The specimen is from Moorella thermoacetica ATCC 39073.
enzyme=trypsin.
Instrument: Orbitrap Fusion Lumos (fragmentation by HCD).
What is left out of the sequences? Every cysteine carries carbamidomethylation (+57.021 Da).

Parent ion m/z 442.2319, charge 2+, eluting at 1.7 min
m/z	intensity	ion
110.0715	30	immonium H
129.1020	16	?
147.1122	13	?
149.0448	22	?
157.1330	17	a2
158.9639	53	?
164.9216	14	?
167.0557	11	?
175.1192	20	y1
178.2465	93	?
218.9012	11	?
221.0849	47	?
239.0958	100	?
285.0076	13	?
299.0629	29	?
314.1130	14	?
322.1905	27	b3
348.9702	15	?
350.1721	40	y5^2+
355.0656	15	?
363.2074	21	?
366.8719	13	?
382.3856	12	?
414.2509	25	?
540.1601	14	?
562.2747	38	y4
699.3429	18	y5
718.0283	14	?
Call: AIHYHSR
Match probability: 0.90
Chemical formula: C39H58N14O10 | Intensity explained: 25% | Bond coverage: 3 of 6 | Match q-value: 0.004 | Precursor neutral mass: 882.449 Da | Residues whose order the peaks leave open: A1-I2, Y4-S6